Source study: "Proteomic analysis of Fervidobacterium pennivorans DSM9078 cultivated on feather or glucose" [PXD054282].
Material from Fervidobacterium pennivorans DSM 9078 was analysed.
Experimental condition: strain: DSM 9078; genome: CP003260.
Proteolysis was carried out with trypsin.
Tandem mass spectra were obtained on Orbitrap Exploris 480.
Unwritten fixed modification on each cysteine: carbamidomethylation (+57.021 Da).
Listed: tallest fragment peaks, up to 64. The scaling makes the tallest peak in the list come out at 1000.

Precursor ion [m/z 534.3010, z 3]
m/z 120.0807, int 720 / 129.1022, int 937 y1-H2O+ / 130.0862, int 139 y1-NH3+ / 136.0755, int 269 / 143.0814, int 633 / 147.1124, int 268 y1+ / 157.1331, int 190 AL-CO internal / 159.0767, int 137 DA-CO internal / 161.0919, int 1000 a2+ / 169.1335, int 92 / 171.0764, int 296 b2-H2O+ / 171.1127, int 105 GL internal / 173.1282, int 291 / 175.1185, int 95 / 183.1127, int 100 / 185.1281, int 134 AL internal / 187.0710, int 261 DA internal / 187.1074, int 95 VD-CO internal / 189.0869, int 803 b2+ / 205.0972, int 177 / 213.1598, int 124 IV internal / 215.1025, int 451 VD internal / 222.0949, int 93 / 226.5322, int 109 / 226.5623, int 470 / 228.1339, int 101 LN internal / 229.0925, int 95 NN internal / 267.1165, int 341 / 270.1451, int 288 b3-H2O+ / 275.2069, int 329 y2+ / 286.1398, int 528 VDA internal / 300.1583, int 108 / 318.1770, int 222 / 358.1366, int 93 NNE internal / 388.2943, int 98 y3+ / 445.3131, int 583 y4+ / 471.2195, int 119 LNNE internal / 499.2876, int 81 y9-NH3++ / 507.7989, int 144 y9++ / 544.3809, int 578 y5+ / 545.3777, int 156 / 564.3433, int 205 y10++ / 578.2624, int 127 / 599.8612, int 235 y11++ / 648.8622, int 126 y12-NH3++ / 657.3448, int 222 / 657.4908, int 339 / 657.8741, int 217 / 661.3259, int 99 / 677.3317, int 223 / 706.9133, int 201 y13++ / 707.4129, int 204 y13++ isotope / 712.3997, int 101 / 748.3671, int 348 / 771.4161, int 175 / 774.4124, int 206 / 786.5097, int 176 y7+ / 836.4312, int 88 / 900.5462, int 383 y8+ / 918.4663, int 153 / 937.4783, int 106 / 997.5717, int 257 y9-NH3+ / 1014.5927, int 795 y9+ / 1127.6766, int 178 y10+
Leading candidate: STVDALNNEIVGLKK (prob. 99%)
Mods: none; Calculated mass: 1599.8832 Da; Matched intensity: 63%; Bonds covered: 11 of 14; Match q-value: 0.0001; Source protein: S-layer protein (Ferpe_1133, H9UCJ1); Taxon: Fervidobacterium pennivorans; Measured neutral mass: 1599.881 Da
Apparently also in the isolation window: FGIAVMEGNK (2+), giving 205.0972 [b2+], 318.1770 [y3+], 578.2624 [y5+], 677.3317 [y6+], 748.3671 [b7+], 918.4663 [y9+]